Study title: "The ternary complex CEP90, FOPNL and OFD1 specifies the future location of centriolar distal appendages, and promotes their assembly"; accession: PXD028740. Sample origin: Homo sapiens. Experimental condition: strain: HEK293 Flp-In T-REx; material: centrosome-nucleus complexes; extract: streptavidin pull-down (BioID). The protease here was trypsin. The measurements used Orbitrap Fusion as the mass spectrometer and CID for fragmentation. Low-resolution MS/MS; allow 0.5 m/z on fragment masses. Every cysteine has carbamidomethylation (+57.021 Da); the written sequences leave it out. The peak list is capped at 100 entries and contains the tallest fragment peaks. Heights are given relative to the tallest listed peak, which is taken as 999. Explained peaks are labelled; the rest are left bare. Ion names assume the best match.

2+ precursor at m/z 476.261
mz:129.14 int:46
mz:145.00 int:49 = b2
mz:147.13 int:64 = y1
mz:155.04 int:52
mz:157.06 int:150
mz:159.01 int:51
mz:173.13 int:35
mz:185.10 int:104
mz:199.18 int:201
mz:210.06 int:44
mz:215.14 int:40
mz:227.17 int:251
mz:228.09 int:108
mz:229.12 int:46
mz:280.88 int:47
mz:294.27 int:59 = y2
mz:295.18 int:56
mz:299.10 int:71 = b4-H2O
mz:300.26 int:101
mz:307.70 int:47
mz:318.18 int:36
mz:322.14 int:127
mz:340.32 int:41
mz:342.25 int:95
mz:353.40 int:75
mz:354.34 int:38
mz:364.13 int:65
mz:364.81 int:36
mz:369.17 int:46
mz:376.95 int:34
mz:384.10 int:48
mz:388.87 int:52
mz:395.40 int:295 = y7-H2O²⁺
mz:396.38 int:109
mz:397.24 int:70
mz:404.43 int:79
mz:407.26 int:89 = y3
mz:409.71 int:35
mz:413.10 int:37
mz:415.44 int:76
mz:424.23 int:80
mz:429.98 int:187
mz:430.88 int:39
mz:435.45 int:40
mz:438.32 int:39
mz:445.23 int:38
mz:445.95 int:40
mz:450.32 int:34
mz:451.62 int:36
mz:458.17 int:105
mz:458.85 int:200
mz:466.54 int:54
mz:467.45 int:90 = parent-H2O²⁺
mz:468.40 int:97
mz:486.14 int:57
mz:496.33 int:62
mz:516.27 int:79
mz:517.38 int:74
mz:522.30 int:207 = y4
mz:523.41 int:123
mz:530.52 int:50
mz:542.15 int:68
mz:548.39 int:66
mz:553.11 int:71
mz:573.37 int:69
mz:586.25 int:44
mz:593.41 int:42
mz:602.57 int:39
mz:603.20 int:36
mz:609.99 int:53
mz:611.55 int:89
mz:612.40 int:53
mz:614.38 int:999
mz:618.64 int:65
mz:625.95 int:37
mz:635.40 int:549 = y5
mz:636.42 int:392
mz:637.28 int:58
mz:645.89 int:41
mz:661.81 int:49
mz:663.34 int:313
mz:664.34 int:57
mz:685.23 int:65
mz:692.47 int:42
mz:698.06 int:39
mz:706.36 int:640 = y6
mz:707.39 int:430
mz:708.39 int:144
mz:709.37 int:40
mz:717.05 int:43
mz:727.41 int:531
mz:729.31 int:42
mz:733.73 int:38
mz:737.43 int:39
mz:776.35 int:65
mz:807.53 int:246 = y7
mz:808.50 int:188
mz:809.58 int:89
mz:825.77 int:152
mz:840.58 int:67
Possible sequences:
#1 GSTALDLFK (secure)
Mods: none | Calculated monoisotopic mass: 950.5073 Da | Residues the ladder does not order: G1-S2